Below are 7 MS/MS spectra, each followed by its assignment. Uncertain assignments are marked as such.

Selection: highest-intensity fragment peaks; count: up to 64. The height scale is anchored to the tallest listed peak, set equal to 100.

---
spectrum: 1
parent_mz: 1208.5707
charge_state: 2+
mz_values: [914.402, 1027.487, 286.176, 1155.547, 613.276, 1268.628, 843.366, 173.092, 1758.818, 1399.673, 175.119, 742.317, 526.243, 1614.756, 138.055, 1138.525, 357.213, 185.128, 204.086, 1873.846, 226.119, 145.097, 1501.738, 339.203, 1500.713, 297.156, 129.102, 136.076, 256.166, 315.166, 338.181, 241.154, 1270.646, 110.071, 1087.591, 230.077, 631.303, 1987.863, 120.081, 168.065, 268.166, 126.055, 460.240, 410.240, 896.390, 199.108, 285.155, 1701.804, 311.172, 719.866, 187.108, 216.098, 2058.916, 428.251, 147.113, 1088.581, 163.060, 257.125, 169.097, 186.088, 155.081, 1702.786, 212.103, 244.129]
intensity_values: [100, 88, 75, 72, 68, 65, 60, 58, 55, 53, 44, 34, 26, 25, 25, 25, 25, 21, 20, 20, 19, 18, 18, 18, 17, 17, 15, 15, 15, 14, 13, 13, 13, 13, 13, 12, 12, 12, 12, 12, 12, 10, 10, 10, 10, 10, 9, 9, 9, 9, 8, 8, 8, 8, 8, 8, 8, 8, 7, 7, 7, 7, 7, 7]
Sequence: TALAANN(deam)GSNTMLQLATESGMYR selected as M+1
Estimated probability: 90%
Modifications: deamidation on N7
Calculated monoisotopic mass: 2414.1206 Da
Explained intensity: 78%
Residues the ladder does not order: T1-A2, G20-M21
Peak labels:
| m/z | ion |
|---|---|
| 175.119 | y1 |
| 338.181 | y2 |
| 526.243 | y4 |
| 613.276 | y5 |
| 742.317 | y6 |
| 843.366 | y7 |
| 914.402 | y8 |
| 1027.487 | y9 |
| 1155.547 | y10 |
| 1268.628 | y11 |
| 1399.673 | y12 |
| 1500.713 | y13 |
| 1614.756 | y14 |
| 1701.804 | y15 |
| 1758.818 | y16 |
| 1873.846 | y17 |
| 1987.863 | y18 |
| 2058.916 | y19 |
| 173.092 | b2 |
| 286.176 | b3 |
| 357.213 | b4 |
| 428.251 | b5 |
| 1501.738 | b15 |
| 896.390 | y8-H2O |
| 1138.525 | y10-NH3 |
| 155.081 | b2-H2O |
| 268.166 | b3-H2O |
| 339.203 | b4-H2O |
| 410.240 | b5-H2O |
| 145.097 | a2 |
| 185.128 | internal AL |
| 186.088 | internal AN |
| 216.098 | internal NT |
| 230.077 | internal NN(deam) |
| 256.166 | internal ALA |
| 257.125 | internal AAN |
| 136.076 | immonium Y |

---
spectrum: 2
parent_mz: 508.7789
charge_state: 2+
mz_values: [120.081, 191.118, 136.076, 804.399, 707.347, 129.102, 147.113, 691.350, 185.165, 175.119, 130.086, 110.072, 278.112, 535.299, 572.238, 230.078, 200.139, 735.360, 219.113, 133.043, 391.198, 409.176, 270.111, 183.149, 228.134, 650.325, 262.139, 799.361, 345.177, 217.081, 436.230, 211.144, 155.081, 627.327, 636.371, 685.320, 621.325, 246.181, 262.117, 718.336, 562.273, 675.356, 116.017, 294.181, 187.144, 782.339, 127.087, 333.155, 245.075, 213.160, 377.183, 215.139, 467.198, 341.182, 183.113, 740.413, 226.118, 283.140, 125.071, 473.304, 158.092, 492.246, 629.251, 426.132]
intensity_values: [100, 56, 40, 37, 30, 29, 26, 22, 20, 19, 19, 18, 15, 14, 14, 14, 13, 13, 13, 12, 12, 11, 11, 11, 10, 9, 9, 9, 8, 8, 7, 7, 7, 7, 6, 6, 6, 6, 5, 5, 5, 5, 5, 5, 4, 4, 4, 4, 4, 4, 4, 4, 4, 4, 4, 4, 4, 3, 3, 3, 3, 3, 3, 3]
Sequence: VIPGDVAW(kyn)R
Estimated probability: 90%
Modifications: oxidation to kynurenine on W8
Calculated monoisotopic mass: 1015.5451 Da
Explained intensity: 19%
Residues the ladder does not order: V1-I2, A7-W8
Peak labels:
| m/z | ion |
|---|---|
| 175.119 | y1 |
| 436.230 | y3 |
| 535.299 | y4 |
| 650.325 | y5 |
| 707.347 | y6 |
| 804.399 | y7 |
| 213.160 | b2 |
| 158.092 | y1-NH3 |
| 185.165 | a2 |

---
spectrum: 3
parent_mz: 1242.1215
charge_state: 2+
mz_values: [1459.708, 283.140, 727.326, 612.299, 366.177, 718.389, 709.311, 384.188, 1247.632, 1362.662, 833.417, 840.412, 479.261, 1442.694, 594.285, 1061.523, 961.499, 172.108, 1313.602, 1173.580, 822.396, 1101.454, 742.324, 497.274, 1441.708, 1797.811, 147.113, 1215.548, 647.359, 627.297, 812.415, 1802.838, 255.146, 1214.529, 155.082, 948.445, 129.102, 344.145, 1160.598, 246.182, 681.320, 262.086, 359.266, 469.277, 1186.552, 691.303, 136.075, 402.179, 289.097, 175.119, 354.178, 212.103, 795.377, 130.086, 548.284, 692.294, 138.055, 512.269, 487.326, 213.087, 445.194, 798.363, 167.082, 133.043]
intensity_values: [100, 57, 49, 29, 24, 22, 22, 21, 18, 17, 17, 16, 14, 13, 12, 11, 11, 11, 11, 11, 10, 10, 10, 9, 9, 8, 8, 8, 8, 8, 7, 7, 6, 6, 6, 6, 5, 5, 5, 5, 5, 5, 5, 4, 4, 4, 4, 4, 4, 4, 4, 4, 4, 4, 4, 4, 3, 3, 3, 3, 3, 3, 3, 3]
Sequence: LAPGQTIDDIPN(deam)SVLDDAC(cam)QLVK
Estimated probability: 99%
Modifications: deamidation on N12 and carbamidomethylation on C19
Calculated monoisotopic mass: 2482.2261 Da
Explained intensity: 57%
Residues the ladder does not order: L1-I7, D8-I10
Peak labels:
| m/z | ion |
|---|---|
| 147.113 | y1 |
| 246.182 | y2 |
| 359.266 | y3 |
| 487.326 | y4 |
| 647.359 | y5 |
| 718.389 | y6 |
| 833.417 | y7 |
| 948.445 | y8 |
| 1061.523 | y9 |
| 1160.598 | y10 |
| 1247.632 | y11 |
| 1362.662 | y12 |
| 1459.708 | y13 |
| 1802.838 | y16 |
| 129.102 | y1-H2O |
| 130.086 | y1-NH3 |
| 1441.708 | y13-H2O |
| 1442.694 | y13-NH3 |
| 283.140 | internal PGQ |
| 344.145 | internal IDD |
| 354.178 | internal APGQ |
| 384.188 | internal PGQT |
| 402.179 | internal C(cam)QL |
| 445.194 | internal TIDD |
| 497.274 | internal PGQTI |
| 512.269 | internal PN(deam)SVL |
| 612.299 | internal PGQTID |
| 627.297 | internal PN(deam)SVLD |
| 133.043 | immonium C(cam) |

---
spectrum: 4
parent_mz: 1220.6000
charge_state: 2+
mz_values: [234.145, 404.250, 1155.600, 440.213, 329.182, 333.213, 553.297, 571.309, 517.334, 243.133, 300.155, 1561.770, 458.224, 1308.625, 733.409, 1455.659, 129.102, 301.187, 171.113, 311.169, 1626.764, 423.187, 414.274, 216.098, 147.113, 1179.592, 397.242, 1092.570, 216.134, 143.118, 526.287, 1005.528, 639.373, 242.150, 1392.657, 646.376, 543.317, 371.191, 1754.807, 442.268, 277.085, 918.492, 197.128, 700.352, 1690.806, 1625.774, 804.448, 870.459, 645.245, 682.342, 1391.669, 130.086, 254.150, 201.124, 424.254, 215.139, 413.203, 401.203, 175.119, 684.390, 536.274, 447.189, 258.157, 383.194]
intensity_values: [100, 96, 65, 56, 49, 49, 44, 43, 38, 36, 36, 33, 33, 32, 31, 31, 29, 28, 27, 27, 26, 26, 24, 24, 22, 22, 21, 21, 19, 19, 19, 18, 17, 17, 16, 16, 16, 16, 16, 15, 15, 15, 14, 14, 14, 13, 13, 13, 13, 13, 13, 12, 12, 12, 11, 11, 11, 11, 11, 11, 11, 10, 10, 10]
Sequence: LSAGLELEGLM(ox)ESSSNASEIAVSK selected as M+2
Estimated probability: 99%
Modifications: oxidation on M11
Calculated monoisotopic mass: 2437.1894 Da
Explained intensity: 76%
Residues the ladder does not order: L1-S2, A3-G4
Peak labels:
| m/z | ion |
|---|---|
| 147.113 | y1 |
| 234.145 | y2 |
| 333.213 | y3 |
| 404.250 | y4 |
| 517.334 | y5 |
| 646.376 | y6 |
| 733.409 | y7 |
| 804.448 | y8 |
| 918.492 | y9 |
| 1005.528 | y10 |
| 1179.592 | y12 |
| 1308.625 | y13 |
| 1455.659 | y14 |
| 1625.774 | y16 |
| 1754.807 | y17 |
| 201.124 | b2 |
| 329.182 | b4 |
| 442.268 | b5 |
| 571.309 | b6 |
| 684.390 | b7 |
| 870.459 | b9 |
| 129.102 | y1-H2O |
| 130.086 | y1-NH3 |
| 216.134 | y2-H2O |
| 1391.669 | y14-CH4SO |
| 1561.770 | y16-CH4SO |
| 1690.806 | y17-CH4SO |
| 254.150 | b3-H2O |
| 311.169 | b4-H2O |
| 424.254 | b5-H2O |
| 553.297 | b6-H2O |
| 301.187 | a4 |
| 414.274 | a5 |
| 543.317 | a6 |
| 143.118 | internal GL-CO |
| 171.113 | internal GL |
| 215.139 | internal LE-CO |
| 216.098 | internal SAG |
| 242.150 | internal AGL |
| 243.133 | internal LE |
| 277.085 | internal M(ox)E |
| 300.155 | internal GLE |
| 371.191 | internal AGLE |
| 401.203 | internal ASEI |
| 447.189 | internal EGLM(ox) |
| 1626.764 | y16 13C |

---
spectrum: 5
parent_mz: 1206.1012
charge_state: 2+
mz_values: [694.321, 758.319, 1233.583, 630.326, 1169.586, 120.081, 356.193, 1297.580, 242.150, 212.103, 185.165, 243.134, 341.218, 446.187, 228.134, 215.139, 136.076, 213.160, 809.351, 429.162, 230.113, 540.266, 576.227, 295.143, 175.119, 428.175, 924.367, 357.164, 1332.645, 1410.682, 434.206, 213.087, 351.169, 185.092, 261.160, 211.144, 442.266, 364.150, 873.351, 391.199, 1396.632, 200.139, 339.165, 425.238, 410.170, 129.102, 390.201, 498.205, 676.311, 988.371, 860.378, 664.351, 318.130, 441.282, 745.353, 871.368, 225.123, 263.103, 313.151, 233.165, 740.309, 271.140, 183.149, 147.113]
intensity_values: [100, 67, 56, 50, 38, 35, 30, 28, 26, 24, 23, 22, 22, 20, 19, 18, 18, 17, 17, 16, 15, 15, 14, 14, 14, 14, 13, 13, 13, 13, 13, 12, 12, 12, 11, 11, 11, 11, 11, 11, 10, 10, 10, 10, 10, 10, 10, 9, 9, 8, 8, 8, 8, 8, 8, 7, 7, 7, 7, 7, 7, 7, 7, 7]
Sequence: LQNIYVNGVSALTDC(cam)VTSTIDK
Estimated probability: 55%
Lower-ranked matches: LNPLGMALEEKC(cam)ELHDERTR, 10%
Peak labels for the leading candidate:
| m/z | ion |
|---|---|
| 147.113 | y1 |
| 664.351 | y6 |
| 1410.682 | y13 |
| 242.150 | b2 |
| 356.193 | b3 |
| 129.102 | y1-H2O |
| 225.123 | b2-NH3 |
| 339.165 | b3-NH3 |
| 136.076 | immonium Y |

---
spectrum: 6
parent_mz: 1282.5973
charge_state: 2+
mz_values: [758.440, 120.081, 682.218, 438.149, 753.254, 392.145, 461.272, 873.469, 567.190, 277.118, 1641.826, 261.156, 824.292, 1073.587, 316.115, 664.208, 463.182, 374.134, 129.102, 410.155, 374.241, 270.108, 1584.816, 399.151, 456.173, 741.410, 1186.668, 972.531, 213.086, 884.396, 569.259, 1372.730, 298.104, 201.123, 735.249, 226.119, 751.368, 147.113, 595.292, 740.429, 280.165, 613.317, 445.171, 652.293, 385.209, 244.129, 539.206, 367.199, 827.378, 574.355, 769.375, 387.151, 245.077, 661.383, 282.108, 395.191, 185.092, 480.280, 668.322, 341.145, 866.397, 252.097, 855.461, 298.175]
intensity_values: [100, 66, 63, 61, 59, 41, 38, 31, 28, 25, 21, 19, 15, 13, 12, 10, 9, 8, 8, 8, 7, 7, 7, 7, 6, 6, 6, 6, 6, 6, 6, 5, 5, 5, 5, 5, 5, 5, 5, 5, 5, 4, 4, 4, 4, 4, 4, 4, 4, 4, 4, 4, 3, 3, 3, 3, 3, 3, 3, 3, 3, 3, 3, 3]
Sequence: C(pyrocam)FFEDAAVGPDGELTVDPSISLNK
Estimated probability: 70%
Peak labels:
| m/z | ion |
|---|---|
| 147.113 | y1 |
| 261.156 | y2 |
| 374.241 | y3 |
| 461.272 | y4 |
| 574.355 | y5 |
| 661.383 | y6 |
| 758.440 | y7 |
| 873.469 | y8 |
| 972.531 | y9 |
| 1073.587 | y10 |
| 1186.668 | y11 |
| 1372.730 | y13 |
| 1584.816 | y15 |
| 1641.826 | y16 |
| 438.149 | b3 |
| 567.190 | b4 |
| 682.218 | b5 |
| 753.254 | b6 |
| 824.292 | b7 |
| 129.102 | y1-H2O |
| 244.129 | y2-NH3 |
| 740.429 | y7-H2O |
| 741.410 | y7-NH3 |
| 855.461 | y8-H2O |
| 664.208 | b5-H2O |
| 735.249 | b6-H2O |
| 410.155 | a3 |
| 185.092 | internal PS |
| 201.123 | internal TV |
| 213.086 | internal PD |
| 245.077 | internal ED |
| 270.108 | internal GPD |
| 277.118 | internal FE |
| 280.165 | internal PSI-H2O |
| 298.104 | internal EDA-H2O |
| 298.175 | internal PSI |
| 316.115 | internal EDA |
| 374.134 | internal FED-H2O |
| 385.209 | internal PSIS |
| 387.151 | internal EDAA |
| 392.145 | internal FED |
| 399.151 | internal PDGE |
| 463.182 | internal FEDA |
| 120.081 | immonium F |

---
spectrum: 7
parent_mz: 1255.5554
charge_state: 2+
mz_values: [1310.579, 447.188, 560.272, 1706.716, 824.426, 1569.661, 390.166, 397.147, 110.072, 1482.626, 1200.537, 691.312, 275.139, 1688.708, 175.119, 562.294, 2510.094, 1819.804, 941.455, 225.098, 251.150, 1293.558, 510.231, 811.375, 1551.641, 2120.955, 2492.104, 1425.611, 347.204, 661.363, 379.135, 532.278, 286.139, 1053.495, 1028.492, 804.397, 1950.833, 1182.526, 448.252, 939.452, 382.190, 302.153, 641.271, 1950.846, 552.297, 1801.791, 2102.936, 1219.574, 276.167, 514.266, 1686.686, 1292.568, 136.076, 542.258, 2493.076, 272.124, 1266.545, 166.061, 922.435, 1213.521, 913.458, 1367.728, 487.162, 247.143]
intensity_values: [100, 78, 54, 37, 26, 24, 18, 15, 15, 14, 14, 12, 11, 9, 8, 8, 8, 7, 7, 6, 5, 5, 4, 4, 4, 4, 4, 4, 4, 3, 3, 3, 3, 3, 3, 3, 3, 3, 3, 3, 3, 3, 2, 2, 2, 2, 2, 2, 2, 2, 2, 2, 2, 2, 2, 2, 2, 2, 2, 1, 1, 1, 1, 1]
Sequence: (fo)-FVDGLMIHSGDPC(cam)NDYVNTATR
Estimated probability: 90%
Modifications: formylation on the N-terminus and carbamidomethylation on C13
Calculated monoisotopic mass: 2509.1002 Da
Explained intensity: 94%
Residues the ladder does not order: F1-V2
Peak labels:
| m/z | ion |
|---|---|
| 175.119 | y1 |
| 276.167 | y2 |
| 347.204 | y3 |
| 448.252 | y4 |
| 562.294 | y5 |
| 661.363 | y6 |
| 824.426 | y7 |
| 939.452 | y8 |
| 1053.495 | y9 |
| 1213.521 | y10 |
| 1310.579 | y11 |
| 1425.611 | y12 |
| 1482.626 | y13 |
| 1569.661 | y14 |
| 1706.716 | y15 |
| 1819.804 | y16 |
| 1950.846 | y17 |
| 2120.955 | y19 |
| 275.139 | b2 |
| 390.166 | b3 |
| 447.188 | b4 |
| 560.272 | b5 |
| 691.312 | b6 |
| 804.397 | b7 |
| 941.455 | b8 |
| 1028.492 | b9 |
| 1200.537 | b11 |
| 1686.686 | b15 |
| 922.435 | y8-NH3 |
| 1292.568 | y11-H2O |
| 1293.558 | y11-NH3 |
| 1551.641 | y14-H2O |
| 1688.708 | y15-H2O |
| 1801.791 | y16-H2O |
| 2102.936 | y19-H2O |
| 542.258 | b5-H2O |
| 1182.526 | b11-H2O |
| 247.143 | a2 |
| 532.278 | a5 |
| 913.458 | a8 |
| 2510.094 | p |
| 225.098 | internal HS |
| 251.150 | internal IH |
| 272.124 | internal VDG |
| 286.139 | internal DGL |
| 302.153 | internal GLM |
| 382.190 | internal MIH |
| 397.147 | internal HSGD |
| 487.162 | internal DPC(cam)N |
| 110.072 | immonium H |
| 136.076 | immonium Y |

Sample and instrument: Species listed for the study: Spodoptera frugiperda and Trichoplusia ni. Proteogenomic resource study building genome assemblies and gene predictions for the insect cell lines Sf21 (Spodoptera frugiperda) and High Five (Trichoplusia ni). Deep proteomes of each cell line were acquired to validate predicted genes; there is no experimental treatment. Digestion enzyme: trypsin. Fragment m/z values are singly charged equivalents where a charge could be assigned, and as recorded otherwise.